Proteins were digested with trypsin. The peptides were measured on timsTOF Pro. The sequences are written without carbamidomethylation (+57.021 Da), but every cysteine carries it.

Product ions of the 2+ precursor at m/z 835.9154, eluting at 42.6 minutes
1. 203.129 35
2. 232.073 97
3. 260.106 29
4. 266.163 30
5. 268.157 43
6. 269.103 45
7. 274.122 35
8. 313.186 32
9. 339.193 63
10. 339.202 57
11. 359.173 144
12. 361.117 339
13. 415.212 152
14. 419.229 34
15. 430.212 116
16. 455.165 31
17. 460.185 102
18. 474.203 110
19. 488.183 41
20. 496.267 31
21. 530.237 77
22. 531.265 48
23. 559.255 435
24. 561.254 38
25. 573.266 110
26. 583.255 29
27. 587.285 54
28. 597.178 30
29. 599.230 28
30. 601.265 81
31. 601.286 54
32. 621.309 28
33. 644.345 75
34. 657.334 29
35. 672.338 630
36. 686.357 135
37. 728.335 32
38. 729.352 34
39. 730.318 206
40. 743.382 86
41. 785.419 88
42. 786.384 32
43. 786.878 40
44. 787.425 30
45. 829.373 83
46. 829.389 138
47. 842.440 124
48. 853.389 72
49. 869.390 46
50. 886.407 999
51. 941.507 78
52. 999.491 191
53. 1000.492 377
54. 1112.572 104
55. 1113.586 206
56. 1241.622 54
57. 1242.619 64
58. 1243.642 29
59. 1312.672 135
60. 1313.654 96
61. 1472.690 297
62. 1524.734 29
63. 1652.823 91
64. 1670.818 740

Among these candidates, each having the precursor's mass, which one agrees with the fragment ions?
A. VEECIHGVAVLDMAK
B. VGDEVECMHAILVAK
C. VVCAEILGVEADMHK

C fits best. b and y ions with a match: 4 for A, 2 for B and 21 for C.

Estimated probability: 0.99
Annotation:
internal CA 232.07
internal VC 260.11
y2-H2O 266.16
b3 359.17
internal CAE 361.12
y3 415.21
b4 430.21
internal VCAE 460.19
internal CAEI 474.20
y4 530.24
b5 559.26
y5-H2O 583.26
y5 601.29
y11++ 621.31
a6 644.35
b6 672.34
y13-NH3++ 728.34
y6 730.32
b7 785.42
y14++ 786.38
y7 829.39
b8 842.44
y8-NH3 869.39
y8 886.41
b9 941.51
y9 999.49
y10 1112.57
y11 1241.62
y11 isotope 1242.62
y12 1312.67
y13 1472.69
b14 1524.73
precursor 1670.82